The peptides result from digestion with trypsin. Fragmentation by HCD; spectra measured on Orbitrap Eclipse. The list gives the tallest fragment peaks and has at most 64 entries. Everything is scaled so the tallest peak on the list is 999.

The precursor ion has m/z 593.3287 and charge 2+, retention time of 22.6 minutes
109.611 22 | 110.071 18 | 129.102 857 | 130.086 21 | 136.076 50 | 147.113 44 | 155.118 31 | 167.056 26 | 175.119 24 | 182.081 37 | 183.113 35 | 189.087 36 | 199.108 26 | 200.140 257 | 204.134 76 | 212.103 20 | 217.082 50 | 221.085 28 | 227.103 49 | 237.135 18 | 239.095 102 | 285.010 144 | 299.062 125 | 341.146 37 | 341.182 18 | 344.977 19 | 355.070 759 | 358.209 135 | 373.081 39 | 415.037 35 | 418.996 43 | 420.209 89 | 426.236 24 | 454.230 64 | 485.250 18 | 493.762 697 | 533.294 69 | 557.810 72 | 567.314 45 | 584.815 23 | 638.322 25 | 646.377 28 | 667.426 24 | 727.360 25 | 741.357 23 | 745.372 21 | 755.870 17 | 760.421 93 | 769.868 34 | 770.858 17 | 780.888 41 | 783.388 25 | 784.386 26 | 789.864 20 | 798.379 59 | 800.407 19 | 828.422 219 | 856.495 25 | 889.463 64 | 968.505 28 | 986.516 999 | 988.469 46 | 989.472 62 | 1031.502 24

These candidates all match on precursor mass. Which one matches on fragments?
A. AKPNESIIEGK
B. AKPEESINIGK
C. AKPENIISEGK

Which one? C, AKPENIISEGK. Matched b and y ions stand at 8 for A, 9 for B and 12 for C.

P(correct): 0.99
Peak identities:
m/z 147.113: y1+
m/z 204.134: y2+
m/z 420.209: y4+
m/z 533.294: y5+
m/z 646.377: y6+
m/z 760.421: y7+
m/z 889.463: y8+
m/z 986.516: y9+
m/z 493.762: y9++
m/z 557.810: y10++
m/z 200.140: b2+
m/z 426.236: b4+
m/z 129.102: y1-H2O+
m/z 130.086: y1-NH3+
m/z 968.505: y9-H2O+
m/z 485.250: y9-NH3++
m/z 183.113: b2-NH3+
m/z 584.815: prec-NH3++
m/z 189.087: int(SE-CO)
m/z 199.108: int(PE-CO)
m/z 217.082: int(SE)
m/z 227.103: int(PE)
m/z 341.146: int(PEN)
m/z 454.230: int(PENI)
m/z 567.314: int(PENII)